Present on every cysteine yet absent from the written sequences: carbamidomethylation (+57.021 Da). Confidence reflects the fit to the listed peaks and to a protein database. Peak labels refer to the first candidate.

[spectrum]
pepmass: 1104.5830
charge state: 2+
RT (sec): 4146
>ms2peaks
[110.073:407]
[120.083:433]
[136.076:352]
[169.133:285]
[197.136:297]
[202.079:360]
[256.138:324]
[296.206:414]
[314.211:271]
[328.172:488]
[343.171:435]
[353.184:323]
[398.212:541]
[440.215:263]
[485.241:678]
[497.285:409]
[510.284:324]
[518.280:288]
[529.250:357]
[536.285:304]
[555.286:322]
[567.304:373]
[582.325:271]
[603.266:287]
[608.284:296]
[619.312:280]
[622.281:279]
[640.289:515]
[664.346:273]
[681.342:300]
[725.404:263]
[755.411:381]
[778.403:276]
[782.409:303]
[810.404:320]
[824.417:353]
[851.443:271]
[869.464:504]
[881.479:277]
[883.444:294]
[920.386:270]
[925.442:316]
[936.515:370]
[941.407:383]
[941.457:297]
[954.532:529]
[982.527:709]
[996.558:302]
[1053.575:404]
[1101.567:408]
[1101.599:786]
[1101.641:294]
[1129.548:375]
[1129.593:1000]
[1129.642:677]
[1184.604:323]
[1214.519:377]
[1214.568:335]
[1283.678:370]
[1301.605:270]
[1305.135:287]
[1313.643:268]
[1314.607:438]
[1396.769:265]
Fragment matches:
120.083 immonium F
136.076 immonium Y
202.079 b2
755.411 y6
982.527 y8
1053.575 y9
1184.604 y10
1283.678 y11
1396.769 y12
Matches:
* SNPVVVDTIVMANLGYFQLK: highly likely
Theoretical neutral mass: 2207.1660 Da
Precursor mass error: -6.6 ppm
Share of listed intensity explained: 15%
Cleavages seen: 7 of 19
Protein: UDP-glucose:glycoprotein glucosyltransferase 1 (Uggt2, E9Q4X2)
Location: 1105-1124
Organism: Mus musculus
Neutral mass: 2207.151 Da

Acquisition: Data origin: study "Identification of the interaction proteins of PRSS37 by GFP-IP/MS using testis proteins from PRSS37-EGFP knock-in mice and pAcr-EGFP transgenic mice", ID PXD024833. The sample material stems from Mus musculus. Recorded for this sample: material: testis; genotype: PRSS37-EGFP knock-in heterozygous; extract: anti-GFP immunoprecipitation. Digestion was done with trypsin. The instrument used was TripleTOF 5600.